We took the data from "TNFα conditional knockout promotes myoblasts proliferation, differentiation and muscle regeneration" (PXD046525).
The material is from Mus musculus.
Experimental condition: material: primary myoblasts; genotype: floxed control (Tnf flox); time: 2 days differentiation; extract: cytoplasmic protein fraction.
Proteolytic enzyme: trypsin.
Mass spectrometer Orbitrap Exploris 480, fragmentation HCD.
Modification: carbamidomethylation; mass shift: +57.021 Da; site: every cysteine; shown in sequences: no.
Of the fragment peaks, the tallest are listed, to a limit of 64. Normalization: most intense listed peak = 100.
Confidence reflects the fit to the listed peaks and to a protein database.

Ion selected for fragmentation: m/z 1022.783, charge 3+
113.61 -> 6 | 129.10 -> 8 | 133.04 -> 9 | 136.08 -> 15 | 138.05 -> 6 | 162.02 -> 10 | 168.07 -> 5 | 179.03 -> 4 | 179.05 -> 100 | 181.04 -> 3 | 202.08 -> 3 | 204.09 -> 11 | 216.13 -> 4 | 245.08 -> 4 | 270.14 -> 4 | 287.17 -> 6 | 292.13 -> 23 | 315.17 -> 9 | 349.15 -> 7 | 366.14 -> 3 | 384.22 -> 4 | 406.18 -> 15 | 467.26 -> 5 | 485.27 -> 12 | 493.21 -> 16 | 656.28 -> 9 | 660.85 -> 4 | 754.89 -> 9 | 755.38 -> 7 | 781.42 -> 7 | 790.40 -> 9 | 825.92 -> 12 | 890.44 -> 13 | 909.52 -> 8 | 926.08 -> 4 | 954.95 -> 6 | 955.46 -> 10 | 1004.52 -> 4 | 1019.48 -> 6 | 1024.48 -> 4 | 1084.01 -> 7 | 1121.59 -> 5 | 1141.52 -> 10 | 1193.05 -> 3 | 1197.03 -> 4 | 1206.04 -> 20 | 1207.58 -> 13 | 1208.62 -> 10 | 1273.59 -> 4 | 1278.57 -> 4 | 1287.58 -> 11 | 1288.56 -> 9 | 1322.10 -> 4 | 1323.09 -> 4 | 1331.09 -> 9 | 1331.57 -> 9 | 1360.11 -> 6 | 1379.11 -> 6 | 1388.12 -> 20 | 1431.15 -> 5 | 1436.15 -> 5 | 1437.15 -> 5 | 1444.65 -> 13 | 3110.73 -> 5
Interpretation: KSPATPQAKPDGAAGMAAEEEEDEYSGGLC
Confidence: confident, 99%
PTMs: only the fixed ones; Elemental formula: C126H196N34O51S2; Theoretical neutral mass: 3065.3230 Da; Intensity explained: 73%; Bond coverage: 21 of 29; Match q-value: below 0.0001; Taxon: Mus musculus; Measured neutral mass: 3065.327 Da
Peak assignments: 133.04 imm C(cam) | 136.08 imm Y | 179.05 y1+ | 202.08 int. SGG | 216.13 b2+ | 245.08 int. ED | 270.14 int. PAT | 292.13 y2+ | 315.17 int. SGGL | 349.15 y3+ | 384.22 b4+ | 406.18 y4+ | 467.26 b5-H2O+ | 485.27 b5+ | 493.21 y5+ | 656.28 y6+ | 660.85 b14++ | 754.89 b16++ | 781.42 b8+ | 790.40 b17++ | 825.92 b18++ | 890.44 b19++ | 909.52 b9+ | 954.95 b20++ | 955.46 b20++ isotope | 1019.48 b21++ | 1084.01 b22++ | 1121.59 b11+ | 1141.52 b23++ | 1197.03 b24-H2O++ | 1206.04 b24++ | 1278.57 b25-H2O++ | 1287.58 b25++ | 1331.09 b26++ | 1379.11 b28-H2O++ | 1388.12 b28++ | 1436.15 b29-NH3++ | 1444.65 b29++